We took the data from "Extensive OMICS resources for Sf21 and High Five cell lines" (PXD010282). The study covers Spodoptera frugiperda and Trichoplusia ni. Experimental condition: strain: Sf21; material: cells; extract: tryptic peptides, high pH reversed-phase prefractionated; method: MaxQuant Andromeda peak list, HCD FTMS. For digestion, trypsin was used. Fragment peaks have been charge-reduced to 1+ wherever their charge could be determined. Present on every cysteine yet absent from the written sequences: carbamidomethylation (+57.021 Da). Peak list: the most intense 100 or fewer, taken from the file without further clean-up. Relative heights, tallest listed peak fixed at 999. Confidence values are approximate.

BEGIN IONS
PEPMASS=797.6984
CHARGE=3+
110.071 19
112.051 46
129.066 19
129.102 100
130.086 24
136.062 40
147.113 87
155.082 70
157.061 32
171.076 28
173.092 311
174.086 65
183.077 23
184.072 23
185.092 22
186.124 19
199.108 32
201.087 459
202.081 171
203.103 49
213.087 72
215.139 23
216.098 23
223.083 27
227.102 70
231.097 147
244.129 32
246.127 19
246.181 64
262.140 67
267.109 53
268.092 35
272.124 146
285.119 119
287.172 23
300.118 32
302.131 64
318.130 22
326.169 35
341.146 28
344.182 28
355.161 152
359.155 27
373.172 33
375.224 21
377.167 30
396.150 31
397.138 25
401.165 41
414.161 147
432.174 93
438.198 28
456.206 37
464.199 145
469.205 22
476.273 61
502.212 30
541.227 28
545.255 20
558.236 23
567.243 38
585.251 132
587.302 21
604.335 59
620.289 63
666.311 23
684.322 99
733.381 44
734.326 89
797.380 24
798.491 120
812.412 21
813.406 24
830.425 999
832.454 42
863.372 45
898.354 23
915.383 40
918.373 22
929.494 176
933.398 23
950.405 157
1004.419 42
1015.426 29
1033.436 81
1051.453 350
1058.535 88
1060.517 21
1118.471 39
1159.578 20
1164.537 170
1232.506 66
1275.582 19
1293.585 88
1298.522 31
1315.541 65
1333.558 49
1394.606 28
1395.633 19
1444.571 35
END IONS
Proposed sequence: AEAETGKDSDNNTEVPEQTEVK
Chance of being right: 99%
PTMs: none | Theoretical neutral mass: 2390.0721 Da | Precursor error: +0.5 ppm | Explained intensity: 57% | From protein: Maternal protein tudor isoform X1 (LOC118272723, A0A9R0D980) | Residues: 2263-2284 | Measured neutral mass: 2390.073 Da | Order not shown by the fragments: A1-E2, G6-D10
Peak labels:
* 830.425 = y7
* 201.087 = b2
* 173.092 = a2
* 929.494 = y8
* 355.161 = internal PEQ
* 231.097 = internal ET
* 272.124 = b3
* 585.251 = internal PEQTE
* 129.102 = y1-H2O
* 684.322 = internal PEQTEV
* 1058.535 = y9
* 147.113 = y1
* 213.087 = internal ET-H2O
* 227.102 = internal PE
* 1232.506 = b12
* 1315.541 = b13-H2O
* 246.181 = y2
* 476.273 = y4
* 604.335 = y5
* 203.103 = internal ET-CO
* 1333.558 = b13
* 733.381 = y6
* 1004.419 = b10
* 401.165 = b4
* 1118.471 = b11
* 456.206 = internal PEQT
* 326.169 = internal EVP
* 1444.571 = b14-H2O
* 373.172 = a4
* 199.108 = internal PE-CO
* 244.129 = a3
* 502.212 = b5
* 341.146 = internal EQT-H2O
* 541.227 = b6-H2O
* 359.155 = internal EQT
* 130.086 = y1-NH3
* 813.406 = y7-NH3
* 216.098 = internal NT
* 287.172 = internal TGK
* 183.077 = b2-H2O
* 812.412 = y7-H2O
* 587.302 = y5-NH3
* 375.224 = y3
* 1159.578 = y10
* 186.124 = internal GK